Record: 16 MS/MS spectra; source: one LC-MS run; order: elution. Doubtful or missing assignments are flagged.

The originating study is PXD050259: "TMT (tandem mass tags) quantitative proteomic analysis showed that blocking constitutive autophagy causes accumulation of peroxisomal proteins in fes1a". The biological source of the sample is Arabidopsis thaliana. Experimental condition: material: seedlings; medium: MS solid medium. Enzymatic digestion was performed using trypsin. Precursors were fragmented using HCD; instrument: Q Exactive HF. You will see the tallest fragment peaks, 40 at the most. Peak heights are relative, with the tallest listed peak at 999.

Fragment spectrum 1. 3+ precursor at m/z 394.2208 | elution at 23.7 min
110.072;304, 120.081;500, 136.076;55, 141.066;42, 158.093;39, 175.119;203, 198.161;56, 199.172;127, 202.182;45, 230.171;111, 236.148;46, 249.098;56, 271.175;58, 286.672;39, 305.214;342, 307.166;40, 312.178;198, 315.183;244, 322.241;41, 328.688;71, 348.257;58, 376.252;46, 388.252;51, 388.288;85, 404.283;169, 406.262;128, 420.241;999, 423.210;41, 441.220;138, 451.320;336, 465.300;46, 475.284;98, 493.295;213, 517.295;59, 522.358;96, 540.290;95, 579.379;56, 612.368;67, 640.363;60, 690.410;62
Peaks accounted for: 175.119 (y1+ +R); 312.178 (y2+ +H); 441.220 (y3+ +E); 540.290 (y4+ +V); 406.262 (b1+ +(+304.21)-T); 493.295 (b2+ +S); 640.363 (b3+ +F); 158.093 (y1-NH3+); 423.210 (y3-H2O+); 475.284 (b2-H2O+); 465.300 (a2+); 612.368 (a3+); 110.072 (imm(H)); 120.081 (imm(F)); 305.214 (whole tag)
Candidates, best first:
#1 (+304.21)-TSFVEHR selected as M+1 (firm)
Calculated mass: 1178.6369 Da

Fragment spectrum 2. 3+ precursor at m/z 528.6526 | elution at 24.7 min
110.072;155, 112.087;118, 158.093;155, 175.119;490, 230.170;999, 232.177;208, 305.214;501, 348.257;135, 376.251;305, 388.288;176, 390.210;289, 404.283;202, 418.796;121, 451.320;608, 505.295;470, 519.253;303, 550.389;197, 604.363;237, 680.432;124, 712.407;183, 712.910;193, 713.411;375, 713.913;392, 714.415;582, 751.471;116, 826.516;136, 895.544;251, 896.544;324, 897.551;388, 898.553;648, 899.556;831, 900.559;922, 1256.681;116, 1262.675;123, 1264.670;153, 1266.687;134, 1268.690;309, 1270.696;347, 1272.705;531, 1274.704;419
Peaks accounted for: 175.119 (y1+ +R); 390.210 (y3+ +NT); 519.253 (y4+ +E); 404.283 (b1+ +(+304.21)-V); 418.796 (b2++ +K(+304.21)); 158.093 (y1-NH3+); 112.087 (imm(R-NH3)); 305.214 (whole tag)
Candidates, best first:
#1 (+304.21)-VK(+304.21)VEENTR selected as M+1 (good)
Calculated mass: 1581.9336 Da

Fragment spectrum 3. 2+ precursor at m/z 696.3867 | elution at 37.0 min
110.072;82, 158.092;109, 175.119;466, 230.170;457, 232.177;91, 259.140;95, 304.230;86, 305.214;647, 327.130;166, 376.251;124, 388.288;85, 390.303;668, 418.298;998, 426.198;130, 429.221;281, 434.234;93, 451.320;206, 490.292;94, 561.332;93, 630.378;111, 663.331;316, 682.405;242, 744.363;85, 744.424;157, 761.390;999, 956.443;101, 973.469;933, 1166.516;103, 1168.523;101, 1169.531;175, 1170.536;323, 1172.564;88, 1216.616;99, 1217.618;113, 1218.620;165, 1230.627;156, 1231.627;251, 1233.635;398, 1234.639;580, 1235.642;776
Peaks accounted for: 175.119 (y1+ +R); 434.234 (y4+ +SAT); 761.390 (y7+ +NVN); 973.469 (y9+ +PD); 418.298 (b1+ +(+304.21)-I); 630.378 (b3+ +PD); 744.424 (b4+ +N); 158.092 (y1-NH3+); 259.140 (y2-NH3+); 744.363 (y7-NH3+); 956.443 (y9-NH3+); 390.303 (a1+); 327.130 (internal-PDN); 426.198 (internal-PDNV); 305.214 (whole tag)
Candidates, best first:
#1 (+304.21)-IPDNVNSATR selected as M+1 (firm)
Calculated mass: 1389.7537 Da

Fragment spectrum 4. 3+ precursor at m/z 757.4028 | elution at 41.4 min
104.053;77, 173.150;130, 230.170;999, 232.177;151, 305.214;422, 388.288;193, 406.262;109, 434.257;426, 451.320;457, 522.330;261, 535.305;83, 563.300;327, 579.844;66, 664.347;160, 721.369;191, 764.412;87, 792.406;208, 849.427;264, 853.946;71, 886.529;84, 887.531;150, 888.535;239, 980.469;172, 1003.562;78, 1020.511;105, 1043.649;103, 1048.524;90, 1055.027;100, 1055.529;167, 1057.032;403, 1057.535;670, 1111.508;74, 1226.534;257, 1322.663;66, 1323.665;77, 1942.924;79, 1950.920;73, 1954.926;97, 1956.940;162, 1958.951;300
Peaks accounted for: 451.320 (y1+ +K(+304.21)); 1043.649 (y3+ +C(+57.02)K(+304.21)); 522.330 (y3++); 579.844 (y4++ +D); 853.946 (y10++); 434.257 (b1+ +(+304.21)-E); 563.300 (b2+ +E); 664.347 (b3+ +T); 721.369 (b4+ +G); 792.406 (b5+ +A); 849.427 (b6+ +G); 980.469 (b7+ +M); 1111.508 (b8+ +M); 1226.534 (b9+ +D); 406.262 (a1+); 535.305 (a2+); 764.412 (a5+); 104.053 (imm(M)); 305.214 (whole tag)
Candidates, best first:
#1 (+304.21)-EETGAGMMDC(+57.02)K(+304.21)K(+304.21) selected as M+1 (firm)
Calculated mass: 2268.1734 Da

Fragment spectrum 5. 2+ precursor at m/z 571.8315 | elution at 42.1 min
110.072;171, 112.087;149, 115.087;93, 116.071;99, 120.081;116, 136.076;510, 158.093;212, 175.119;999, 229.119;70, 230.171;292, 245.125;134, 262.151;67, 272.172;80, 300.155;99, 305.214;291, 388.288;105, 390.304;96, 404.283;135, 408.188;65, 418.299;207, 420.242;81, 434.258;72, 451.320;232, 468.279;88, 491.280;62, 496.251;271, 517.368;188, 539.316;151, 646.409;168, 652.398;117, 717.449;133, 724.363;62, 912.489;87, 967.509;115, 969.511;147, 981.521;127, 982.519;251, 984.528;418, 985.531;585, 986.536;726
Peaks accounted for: 175.119 (y1+ +R); 262.151 (y2+ +S); 496.251 (y4+ +AY); 724.363 (y6+ +VE); 418.299 (b1+ +(+304.21)-I); 517.368 (b2+ +V); 646.409 (b3+ +E); 717.449 (b4+ +A); 158.093 (y1-NH3+); 245.125 (y2-NH3+); 408.188 (y3-NH3+); 390.304 (a1+); 300.155 (internal-VEA); 112.087 (imm(R-NH3)); 136.076 (imm(Y)); 305.214 (whole tag)
Candidates, best first:
#1 (+304.21)-IVEAYSR selected as M+1 (good)
Calculated mass: 1140.6464 Da

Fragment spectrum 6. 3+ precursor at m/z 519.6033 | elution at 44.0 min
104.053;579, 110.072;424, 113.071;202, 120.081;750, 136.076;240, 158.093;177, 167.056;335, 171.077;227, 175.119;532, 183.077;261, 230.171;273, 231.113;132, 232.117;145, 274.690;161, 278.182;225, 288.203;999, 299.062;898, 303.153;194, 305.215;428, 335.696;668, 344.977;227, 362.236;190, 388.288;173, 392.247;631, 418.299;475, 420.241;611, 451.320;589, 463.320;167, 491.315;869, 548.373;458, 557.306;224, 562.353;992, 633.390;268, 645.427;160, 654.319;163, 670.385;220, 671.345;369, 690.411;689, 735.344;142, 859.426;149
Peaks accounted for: 175.119 (y1+ +R); 288.203 (y2+ +L); 735.344 (y6+); 392.247 (b1+ +(+304.21)-S); 491.315 (b2+ +V); 562.353 (b3+ +A); 633.390 (b4+ +A); 690.411 (b5+ +G); 158.093 (y1-NH3+); 557.306 (y5-CH4SO+); 671.345 (y6-CH4SO+); 463.320 (a2+); 104.053 (imm(M)); 305.215 (whole tag)
Candidates, best first:
#1 (+304.21)-SVAAGMNAM(+15.99)DLR selected as M+1 (good)
Calculated mass: 1554.7819 Da

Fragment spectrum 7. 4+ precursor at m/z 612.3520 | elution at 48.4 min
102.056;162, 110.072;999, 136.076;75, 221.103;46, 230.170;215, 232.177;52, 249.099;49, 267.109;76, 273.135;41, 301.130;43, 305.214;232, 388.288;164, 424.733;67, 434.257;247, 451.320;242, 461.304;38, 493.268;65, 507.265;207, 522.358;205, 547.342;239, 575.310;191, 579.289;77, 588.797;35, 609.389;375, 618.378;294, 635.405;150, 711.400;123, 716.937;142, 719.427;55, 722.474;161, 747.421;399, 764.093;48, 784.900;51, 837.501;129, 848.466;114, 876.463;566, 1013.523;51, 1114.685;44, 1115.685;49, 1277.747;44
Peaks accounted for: 451.320 (y1+ +K(+304.21)); 522.358 (y2+ +A); 609.389 (y3+ +S); 722.474 (y4+ +L); 837.501 (y5+ +D); 635.405 (y6++ +K(+304.21)); 716.937 (y7++ +Y); 434.257 (b1+ +(+304.21)-E); 547.342 (b2+ +L); 618.378 (b3+ +A); 747.421 (b4+ +E); 876.463 (b5+ +E); 1013.523 (b6+ +H); 507.265 (b6++); 588.797 (b7++ +Y); 575.310 (b9+++ +K(+304.21)D); 719.427 (a4+); 848.466 (a5+); 249.099 (internal-EH-H2O); 267.109 (internal-EH); 273.135 (internal-HY-CO); 301.130 (internal-HY); 711.400 (internal-YK(+304.21)D); 102.056 (imm(E)); 110.072 (imm(H)); 136.076 (imm(Y)); 305.214 (whole tag)
Candidates, best first:
#1 (+304.21)-ELAEEHYK(+304.21)DLSAK(+304.21) selected as M+1 (firm)
Calculated mass: 2444.3733 Da

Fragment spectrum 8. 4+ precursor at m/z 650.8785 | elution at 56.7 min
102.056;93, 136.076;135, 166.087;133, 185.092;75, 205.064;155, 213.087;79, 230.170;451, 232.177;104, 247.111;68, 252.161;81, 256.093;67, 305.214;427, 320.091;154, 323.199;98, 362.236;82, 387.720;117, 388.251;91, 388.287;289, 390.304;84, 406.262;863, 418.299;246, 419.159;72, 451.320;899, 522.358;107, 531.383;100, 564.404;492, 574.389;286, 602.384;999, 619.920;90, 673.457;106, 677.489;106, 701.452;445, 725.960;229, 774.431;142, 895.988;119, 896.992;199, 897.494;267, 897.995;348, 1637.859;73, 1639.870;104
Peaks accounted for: 451.320 (y1+ +K(+304.21)); 564.404 (y2+ +L); 677.489 (y3+ +I); 619.920 (y5++ +K(+304.21)E); 725.960 (y7++ +PD); 406.262 (b1+ +(+304.21)-T); 602.384 (b3+ +PV); 701.452 (b4+ +V); 574.389 (a3+); 673.457 (a4+); 185.092 (internal-PD-CO); 205.064 (internal-M(+15.99)G); 213.087 (internal-PD); 247.111 (internal-VM(+15.99)); 320.091 (internal-M(+15.99)GD); 419.159 (internal-VM(+15.99)GD); 774.431 (internal-EPDK(+304.21)); 102.056 (imm(E)); 305.214 (whole tag)
Candidates, best first:
#1 (+304.21)-TPVVM(+15.99)GDEPDK(+304.21)EILK(+304.21) selected as M+1 (firm)
Calculated mass: 2598.4760 Da

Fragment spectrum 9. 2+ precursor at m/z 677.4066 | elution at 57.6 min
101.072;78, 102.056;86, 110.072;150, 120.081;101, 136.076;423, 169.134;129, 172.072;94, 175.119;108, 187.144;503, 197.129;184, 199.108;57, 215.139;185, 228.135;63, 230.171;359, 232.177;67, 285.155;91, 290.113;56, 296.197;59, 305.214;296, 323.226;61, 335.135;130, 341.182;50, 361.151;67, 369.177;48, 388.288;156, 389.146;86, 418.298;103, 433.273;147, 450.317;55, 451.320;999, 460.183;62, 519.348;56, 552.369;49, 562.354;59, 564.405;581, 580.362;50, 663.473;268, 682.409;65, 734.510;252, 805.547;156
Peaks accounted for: 451.320 (y1+ +K(+304.21)); 564.405 (y2+ +L); 663.473 (y3+ +V); 734.510 (y4+ +A); 805.547 (y5+ +A); 215.139 (b2+ +TI); 197.129 (b2-H2O+); 369.177 (b4-NH3+); 187.144 (a2+); 172.072 (internal-GN); 285.155 (internal-IGN); 335.135 (internal-GNY); 136.076 (imm(Y)); 305.214 (whole tag)
Candidates, best first:
#1 TIGNYAAVLK(+304.21) (firm)
Calculated mass: 1352.7988 Da

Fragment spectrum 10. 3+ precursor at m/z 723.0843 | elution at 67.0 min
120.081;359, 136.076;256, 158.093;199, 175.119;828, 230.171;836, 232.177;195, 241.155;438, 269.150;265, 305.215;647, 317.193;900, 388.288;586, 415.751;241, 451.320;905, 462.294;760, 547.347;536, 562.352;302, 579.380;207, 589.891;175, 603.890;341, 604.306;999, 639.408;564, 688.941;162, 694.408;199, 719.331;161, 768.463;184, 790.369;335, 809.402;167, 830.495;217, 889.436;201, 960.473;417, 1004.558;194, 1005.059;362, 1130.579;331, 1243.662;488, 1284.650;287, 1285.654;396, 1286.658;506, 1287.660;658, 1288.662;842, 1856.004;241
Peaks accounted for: 175.119 (y1+ +R); 317.193 (y3+ +AA); 604.306 (y6+ +ATD); 719.331 (y7+ +D); 790.369 (y8+ +A); 889.436 (y9+ +V); 960.473 (y10+ +A); 1130.579 (y12+ +GI); 1243.662 (y13+ +I); 462.294 (b3++ +(+304.21)-K(+304.21)AD); 547.347 (b5++ +IG); 603.890 (b6++ +I); 639.408 (b7++ +A); 688.941 (b8++ +V); 158.093 (y1-NH3+); 305.215 (whole tag)
Candidates, best first:
#1 (+304.21)-K(+304.21)ADIGIAVADATDAAR selected as M+1 (firm)
Calculated mass: 2165.2301 Da

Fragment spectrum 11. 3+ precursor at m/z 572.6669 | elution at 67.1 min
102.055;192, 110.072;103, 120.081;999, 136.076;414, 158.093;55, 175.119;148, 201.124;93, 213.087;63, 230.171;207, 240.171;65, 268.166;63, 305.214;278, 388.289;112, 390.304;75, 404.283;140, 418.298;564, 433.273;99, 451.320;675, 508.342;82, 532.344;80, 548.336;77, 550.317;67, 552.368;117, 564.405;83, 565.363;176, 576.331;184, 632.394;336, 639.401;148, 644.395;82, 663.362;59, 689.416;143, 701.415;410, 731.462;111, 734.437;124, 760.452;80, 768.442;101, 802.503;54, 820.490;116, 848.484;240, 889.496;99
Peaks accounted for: 451.320 (y1+ +K(+304.21)); 552.368 (y2+ +T); 639.401 (y3+ +S); 768.442 (y4+ +E); 418.298 (b1+ +(+304.21)-L); 644.395 (b3+ +PE); 701.415 (b4+ +G); 848.484 (b5+ +F); 390.304 (a1+); 820.490 (a5+); 102.055 (imm(E)); 120.081 (imm(F)); 305.214 (whole tag)
Candidates, best first:
#1 (+304.21)-LPEGFVESTK(+304.21) selected as M+1 (firm)
Calculated mass: 1713.9798 Da

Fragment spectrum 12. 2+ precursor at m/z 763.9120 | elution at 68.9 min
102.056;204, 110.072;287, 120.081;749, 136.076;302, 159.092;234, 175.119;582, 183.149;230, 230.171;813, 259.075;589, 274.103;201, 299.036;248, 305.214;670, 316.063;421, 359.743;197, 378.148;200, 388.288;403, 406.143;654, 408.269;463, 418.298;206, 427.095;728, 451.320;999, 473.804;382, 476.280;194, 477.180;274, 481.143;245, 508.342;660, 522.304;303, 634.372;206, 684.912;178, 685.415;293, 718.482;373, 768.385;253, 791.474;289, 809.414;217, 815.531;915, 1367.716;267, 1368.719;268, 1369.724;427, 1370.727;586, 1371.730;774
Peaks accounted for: 175.119 (y1+ +R); 522.304 (y4+ +SLF); 809.414 (y7+ +SAE); 476.280 (b2+ +(+304.21)-GN); 102.056 (imm(E)); 120.081 (imm(F)); 305.214 (whole tag)
Candidates, best first:
#1 (+304.21)-GNIESAESLFR (fair)

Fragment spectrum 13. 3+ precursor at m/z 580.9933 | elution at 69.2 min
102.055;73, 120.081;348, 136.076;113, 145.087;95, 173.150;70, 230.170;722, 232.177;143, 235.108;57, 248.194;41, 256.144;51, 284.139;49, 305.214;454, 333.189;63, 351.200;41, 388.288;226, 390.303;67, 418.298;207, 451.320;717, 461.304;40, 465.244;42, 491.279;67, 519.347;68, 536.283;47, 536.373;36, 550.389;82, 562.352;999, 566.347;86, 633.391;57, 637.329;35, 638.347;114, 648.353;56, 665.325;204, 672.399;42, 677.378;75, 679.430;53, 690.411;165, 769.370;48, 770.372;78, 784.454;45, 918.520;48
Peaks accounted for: 451.320 (y1+ +K(+304.21)); 550.389 (y2+ +V); 679.430 (y3+ +E); 465.244 (b1+ +(+304.21)-C(+57.02)); 536.283 (b2+ +A); 665.325 (b3+ +E); 637.329 (a3+); 102.055 (imm(E)); 305.214 (whole tag)
Candidates, best first:
#1 (+304.21)-C(+57.02)AEPWIEVK(+304.21) selected as M+1 (firm)
Calculated mass: 1738.9573 Da

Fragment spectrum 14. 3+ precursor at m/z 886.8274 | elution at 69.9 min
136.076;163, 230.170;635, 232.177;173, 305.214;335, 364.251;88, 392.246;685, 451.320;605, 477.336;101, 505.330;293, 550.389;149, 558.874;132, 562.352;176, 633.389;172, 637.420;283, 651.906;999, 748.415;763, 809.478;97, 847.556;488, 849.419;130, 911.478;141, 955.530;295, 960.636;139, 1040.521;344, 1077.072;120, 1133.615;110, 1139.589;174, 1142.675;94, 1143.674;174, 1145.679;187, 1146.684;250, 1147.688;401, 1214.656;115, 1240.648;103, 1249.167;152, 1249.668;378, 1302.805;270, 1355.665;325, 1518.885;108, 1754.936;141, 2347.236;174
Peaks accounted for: 451.320 (y1+ +K(+304.21)); 550.389 (y2+ +V); 637.420 (y3+ +S); 847.556 (y5+ +PL); 960.636 (y6+ +L); 558.874 (y7++ +R); 1302.805 (y9+ +GE); 651.906 (y9++); 1518.885 (y11+ +TD); 809.478 (y12++ +V); 955.530 (y14++ +YE); 1077.072 (y17++ +GAD); 1133.615 (y18++ +I); 392.246 (b1+ +(+304.21)-S); 505.330 (b2+ +I); 562.352 (b3+ +G); 633.389 (b4+ +A); 748.415 (b5+ +D); 911.478 (b6+ +Y); 1040.521 (b7+ +E); 1139.589 (b8+ +V); 1240.648 (b9+ +T); 1355.665 (b10+ +D); 849.419 (b13++ +GER); 364.251 (a1+); 477.336 (a2+); 136.076 (imm(Y)); 305.214 (whole tag)
Candidates, best first:
#1 (+304.21)-SIGADYEVTDGERLPLSVK(+304.21) selected as M+1 (firm)
Calculated mass: 2656.4569 Da

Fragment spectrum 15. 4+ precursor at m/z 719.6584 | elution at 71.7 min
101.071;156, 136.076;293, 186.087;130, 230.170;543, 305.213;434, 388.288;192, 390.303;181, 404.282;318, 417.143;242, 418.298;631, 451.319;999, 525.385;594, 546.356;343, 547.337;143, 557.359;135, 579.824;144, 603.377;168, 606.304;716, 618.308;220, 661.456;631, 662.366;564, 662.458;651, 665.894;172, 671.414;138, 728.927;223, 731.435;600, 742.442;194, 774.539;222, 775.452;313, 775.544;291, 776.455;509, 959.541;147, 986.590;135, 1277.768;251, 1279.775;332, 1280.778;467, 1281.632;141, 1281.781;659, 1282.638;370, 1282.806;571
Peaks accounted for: 451.319 (y1+ +K(+304.21)); 557.359 (y4++ +K(+304.21)TE); 671.414 (y6++ +LD); 728.927 (y7++ +D); 418.298 (b1+ +(+304.21)-L); 546.356 (b2+ +Q); 603.377 (b3+ +G); 731.435 (b4+ +Q); 959.541 (b6+ +ID); 390.303 (a1+); 101.071 (imm(Q)); 305.213 (whole tag)
Candidates, best first:
#1 (+304.21)-LQGQIDQAM(+15.99)IDLDK(+304.21)TEK(+304.21) selected as M+1 (firm)
Calculated mass: 2873.5990 Da

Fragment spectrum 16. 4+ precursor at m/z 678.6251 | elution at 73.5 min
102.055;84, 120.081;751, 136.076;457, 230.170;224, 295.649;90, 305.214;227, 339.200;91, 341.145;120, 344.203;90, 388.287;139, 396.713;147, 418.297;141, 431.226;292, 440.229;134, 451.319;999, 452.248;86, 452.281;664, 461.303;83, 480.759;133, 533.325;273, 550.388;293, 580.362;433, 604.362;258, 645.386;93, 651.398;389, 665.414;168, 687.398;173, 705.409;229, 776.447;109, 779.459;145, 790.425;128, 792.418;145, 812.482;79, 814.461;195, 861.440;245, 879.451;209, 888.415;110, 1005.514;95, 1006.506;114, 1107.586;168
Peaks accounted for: 451.319 (y1+ +K(+304.21)); 550.388 (y2+ +V); 665.414 (y3+ +D); 812.482 (y4+ +F); 779.459 (y8++); 418.297 (b1+ +(+304.21)-L); 533.325 (b2+ +D); 604.362 (b3+ +A); 705.409 (b4+ +T); 776.447 (b5+ +A); 1006.506 (b7+ +N(+0.98)D); 687.398 (b4-H2O+); 645.386 (internal-PK(+304.21)D); 120.081 (imm(F)); 305.214 (whole tag)
Candidates, best first:
#1 (+304.21)-LDATAN(+0.98)DFPK(+304.21)DTFDVK(+304.21) selected as M+1 (fair)
#2 (+304.21)-LDATANDFPK(+304.21)DTFDVK(+304.21) selected as M+2 (speculative)
The extra dalton could be deamidation or an isotope peak.